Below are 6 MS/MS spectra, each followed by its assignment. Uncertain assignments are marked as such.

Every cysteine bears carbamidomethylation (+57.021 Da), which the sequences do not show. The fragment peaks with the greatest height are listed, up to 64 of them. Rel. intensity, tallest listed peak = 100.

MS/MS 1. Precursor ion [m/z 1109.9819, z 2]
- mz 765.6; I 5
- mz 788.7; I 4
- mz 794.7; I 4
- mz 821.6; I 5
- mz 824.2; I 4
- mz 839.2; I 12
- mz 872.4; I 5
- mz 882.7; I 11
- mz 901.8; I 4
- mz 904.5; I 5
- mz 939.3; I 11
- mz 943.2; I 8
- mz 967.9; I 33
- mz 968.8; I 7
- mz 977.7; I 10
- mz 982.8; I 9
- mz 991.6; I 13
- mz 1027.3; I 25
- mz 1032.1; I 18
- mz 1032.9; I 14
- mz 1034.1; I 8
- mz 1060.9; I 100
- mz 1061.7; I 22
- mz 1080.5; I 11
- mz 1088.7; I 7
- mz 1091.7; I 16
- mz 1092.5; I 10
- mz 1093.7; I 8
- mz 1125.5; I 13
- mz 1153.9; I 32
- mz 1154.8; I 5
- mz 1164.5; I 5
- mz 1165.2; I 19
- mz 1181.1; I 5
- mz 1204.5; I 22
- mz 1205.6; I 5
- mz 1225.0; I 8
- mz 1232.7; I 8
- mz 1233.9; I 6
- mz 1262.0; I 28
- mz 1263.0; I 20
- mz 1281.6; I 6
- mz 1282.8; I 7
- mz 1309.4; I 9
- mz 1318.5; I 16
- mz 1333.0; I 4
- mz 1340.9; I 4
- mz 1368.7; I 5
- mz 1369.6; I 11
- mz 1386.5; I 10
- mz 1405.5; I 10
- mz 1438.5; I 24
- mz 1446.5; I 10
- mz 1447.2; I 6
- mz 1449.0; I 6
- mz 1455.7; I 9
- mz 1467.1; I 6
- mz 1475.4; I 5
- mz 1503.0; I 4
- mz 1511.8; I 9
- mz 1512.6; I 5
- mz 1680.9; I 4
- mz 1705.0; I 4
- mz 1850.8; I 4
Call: no confident match

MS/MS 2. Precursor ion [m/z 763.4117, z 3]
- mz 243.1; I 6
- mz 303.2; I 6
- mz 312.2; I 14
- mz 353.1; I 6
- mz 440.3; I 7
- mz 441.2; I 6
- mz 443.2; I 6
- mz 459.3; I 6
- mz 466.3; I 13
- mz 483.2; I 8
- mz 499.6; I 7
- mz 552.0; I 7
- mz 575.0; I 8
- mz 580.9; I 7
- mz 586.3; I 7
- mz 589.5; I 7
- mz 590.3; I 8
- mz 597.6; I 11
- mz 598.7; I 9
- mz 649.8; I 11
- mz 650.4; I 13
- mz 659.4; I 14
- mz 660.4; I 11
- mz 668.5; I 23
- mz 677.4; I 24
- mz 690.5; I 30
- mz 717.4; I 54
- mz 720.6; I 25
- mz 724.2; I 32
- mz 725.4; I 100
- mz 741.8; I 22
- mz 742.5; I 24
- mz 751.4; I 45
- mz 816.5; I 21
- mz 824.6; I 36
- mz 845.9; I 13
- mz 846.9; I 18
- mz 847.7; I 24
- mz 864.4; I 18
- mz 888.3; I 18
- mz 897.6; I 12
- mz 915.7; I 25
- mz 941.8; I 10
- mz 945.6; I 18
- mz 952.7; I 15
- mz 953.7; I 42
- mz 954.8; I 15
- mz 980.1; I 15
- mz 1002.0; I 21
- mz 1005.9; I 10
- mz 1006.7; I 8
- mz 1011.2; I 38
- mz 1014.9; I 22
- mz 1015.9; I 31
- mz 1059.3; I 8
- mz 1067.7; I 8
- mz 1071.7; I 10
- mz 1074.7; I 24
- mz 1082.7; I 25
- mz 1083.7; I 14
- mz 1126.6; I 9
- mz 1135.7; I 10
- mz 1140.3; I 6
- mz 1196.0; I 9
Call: no peptide assigned

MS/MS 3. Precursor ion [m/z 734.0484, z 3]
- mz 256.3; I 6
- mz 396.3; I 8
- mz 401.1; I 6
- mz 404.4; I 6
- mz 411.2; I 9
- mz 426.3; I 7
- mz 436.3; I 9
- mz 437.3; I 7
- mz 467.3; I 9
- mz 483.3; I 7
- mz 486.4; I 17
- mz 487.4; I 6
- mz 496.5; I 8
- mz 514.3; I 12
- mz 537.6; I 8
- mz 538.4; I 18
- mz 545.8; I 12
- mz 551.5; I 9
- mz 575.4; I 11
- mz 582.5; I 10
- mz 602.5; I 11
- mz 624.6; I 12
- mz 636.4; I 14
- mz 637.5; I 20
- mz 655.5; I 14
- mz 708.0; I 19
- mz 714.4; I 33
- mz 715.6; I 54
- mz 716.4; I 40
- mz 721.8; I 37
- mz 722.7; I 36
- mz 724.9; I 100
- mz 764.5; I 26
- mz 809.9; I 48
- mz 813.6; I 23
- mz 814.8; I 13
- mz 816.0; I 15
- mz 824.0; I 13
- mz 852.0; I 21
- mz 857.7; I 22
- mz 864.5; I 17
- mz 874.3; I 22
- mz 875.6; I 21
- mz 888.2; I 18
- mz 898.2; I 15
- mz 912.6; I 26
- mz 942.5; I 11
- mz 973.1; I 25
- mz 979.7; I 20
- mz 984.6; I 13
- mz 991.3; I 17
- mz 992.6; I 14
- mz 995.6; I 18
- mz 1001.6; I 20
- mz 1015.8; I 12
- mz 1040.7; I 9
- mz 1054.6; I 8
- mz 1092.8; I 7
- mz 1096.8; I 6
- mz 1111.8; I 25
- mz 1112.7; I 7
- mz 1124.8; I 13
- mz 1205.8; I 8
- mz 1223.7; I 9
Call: unknown

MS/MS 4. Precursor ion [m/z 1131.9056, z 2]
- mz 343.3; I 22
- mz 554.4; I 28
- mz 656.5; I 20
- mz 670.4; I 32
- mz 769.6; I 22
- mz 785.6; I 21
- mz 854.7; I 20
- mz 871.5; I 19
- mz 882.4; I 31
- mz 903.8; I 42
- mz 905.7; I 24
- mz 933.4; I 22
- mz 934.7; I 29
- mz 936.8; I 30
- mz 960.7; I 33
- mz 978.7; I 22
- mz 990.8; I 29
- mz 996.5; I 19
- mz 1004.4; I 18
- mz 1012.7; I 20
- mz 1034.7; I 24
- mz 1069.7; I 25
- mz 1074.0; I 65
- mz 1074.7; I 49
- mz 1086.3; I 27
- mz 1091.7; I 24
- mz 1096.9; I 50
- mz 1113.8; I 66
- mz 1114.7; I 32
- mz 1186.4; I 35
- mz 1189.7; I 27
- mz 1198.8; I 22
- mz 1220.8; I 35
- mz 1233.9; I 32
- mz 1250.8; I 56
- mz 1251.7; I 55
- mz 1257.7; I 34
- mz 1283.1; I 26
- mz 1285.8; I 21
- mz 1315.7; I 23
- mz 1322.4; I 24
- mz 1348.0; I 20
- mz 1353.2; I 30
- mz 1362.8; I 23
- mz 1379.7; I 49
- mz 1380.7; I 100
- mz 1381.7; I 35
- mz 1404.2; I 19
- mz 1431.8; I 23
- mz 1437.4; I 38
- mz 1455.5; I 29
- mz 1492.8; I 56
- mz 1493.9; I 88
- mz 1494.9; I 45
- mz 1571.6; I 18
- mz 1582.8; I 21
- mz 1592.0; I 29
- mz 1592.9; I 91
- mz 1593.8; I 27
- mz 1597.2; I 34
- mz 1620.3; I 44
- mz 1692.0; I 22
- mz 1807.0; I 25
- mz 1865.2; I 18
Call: unassigned

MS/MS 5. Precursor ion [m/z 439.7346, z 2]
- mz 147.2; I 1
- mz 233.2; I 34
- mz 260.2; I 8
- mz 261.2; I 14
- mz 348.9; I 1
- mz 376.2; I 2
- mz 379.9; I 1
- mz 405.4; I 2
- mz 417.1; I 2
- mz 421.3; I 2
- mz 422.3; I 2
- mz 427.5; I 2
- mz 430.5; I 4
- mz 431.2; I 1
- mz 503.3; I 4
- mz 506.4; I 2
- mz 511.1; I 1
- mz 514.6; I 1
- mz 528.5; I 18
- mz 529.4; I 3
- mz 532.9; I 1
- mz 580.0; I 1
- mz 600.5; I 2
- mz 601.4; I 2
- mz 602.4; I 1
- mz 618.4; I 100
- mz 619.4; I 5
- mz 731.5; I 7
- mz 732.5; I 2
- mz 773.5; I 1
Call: FIDNELK 0.85
Matched peaks: [(147.2, "y1+"), (233.2, "a2+"), (260.2, "y2+"), (261.2, "b2+"), (376.2, "b3+"), (503.3, "y4+"), (600.5, "y5-H2O+"), (618.4, "y5+"), (731.5, "y6+")]

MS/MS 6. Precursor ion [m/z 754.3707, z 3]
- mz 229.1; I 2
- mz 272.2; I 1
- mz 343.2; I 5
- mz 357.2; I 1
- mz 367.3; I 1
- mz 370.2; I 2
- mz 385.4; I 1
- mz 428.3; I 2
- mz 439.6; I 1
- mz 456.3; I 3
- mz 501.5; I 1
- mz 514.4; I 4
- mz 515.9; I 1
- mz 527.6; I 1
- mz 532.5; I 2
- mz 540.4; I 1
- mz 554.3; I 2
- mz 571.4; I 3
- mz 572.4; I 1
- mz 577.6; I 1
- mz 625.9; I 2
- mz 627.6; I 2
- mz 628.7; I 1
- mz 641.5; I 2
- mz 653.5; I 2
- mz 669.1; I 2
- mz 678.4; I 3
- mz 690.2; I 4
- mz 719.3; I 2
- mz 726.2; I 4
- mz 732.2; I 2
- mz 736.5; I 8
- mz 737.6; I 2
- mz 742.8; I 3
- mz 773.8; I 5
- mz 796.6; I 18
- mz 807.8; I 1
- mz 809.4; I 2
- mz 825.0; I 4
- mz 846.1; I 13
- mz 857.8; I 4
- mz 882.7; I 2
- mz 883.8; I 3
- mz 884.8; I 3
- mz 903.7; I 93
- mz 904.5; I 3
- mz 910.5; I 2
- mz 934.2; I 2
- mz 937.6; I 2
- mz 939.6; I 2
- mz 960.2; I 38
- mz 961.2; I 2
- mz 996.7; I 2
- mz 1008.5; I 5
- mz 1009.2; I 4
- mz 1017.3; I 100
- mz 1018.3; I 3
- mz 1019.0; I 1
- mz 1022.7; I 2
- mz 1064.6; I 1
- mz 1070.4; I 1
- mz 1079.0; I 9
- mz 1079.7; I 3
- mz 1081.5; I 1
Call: VEGGSFYIGSSEYEQGIINVI 0.65
Matched peaks: [(343.2, "b4+"), (554.3, "y5-NH3+"), (571.4, "y5+"), (572.4, "y5+ isotope"), (846.1, "b16++")]

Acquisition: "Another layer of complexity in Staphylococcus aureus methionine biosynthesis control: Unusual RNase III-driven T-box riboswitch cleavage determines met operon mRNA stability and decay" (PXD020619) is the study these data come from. The sample analysed here came from Staphylococcus aureus subsp. aureus str. Newman. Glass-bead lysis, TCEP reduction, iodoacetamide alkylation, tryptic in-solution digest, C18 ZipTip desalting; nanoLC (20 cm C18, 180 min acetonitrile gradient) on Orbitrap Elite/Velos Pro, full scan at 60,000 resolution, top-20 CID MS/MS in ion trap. Proteolysis was carried out with trypsin. Fragments were measured at unit resolution, so match them within 0.5 m/z.